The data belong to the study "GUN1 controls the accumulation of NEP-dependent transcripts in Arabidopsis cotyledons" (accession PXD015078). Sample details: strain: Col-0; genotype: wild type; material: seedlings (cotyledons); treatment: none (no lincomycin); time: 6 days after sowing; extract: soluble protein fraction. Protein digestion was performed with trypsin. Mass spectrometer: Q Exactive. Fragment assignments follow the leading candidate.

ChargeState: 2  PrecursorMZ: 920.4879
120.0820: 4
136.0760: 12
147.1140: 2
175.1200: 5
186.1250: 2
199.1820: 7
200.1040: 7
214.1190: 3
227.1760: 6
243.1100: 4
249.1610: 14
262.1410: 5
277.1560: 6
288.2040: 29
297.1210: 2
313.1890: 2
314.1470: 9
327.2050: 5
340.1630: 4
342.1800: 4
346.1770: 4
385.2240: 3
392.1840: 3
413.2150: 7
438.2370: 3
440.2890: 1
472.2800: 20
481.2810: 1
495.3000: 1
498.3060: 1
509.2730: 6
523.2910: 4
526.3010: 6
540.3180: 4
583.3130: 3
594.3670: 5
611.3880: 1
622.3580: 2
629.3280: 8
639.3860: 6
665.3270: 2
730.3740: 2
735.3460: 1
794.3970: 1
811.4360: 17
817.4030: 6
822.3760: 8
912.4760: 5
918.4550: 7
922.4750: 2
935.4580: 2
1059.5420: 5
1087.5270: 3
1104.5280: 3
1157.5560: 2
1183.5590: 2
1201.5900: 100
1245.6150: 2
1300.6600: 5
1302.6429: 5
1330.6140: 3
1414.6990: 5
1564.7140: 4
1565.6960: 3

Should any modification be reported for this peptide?
No, nothing to report.

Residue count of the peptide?
It has 16 residues.

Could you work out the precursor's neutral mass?
1838.961 Da; that is (m/z − 1.00728) times 2.

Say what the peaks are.
y1 (175.1200), y2 (288.2040), y5 (629.3280), y6 (730.3740), y7 (817.4030), y8 (918.4550), y9 (1104.5280), y10 (1201.5900), y11 (1300.6600), y12 (1414.6990), b2 (227.1760), b5 (540.3180), b6 (639.3860), y3-H2O (385.2240), b5-NH3 (523.2910), b6-NH3 (622.3580), a2 (199.1820), a6 (611.3880), internal NV-CO (186.1250), internal AQ (200.1040), internal NV (214.1190), internal QN (243.1100), internal IAQ (313.1890), internal AQN (314.1470), internal QNV (342.1800), internal AQNV (413.2150)

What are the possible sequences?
{"LIAQNVPWTSTPEDIR": "confident, 99%"}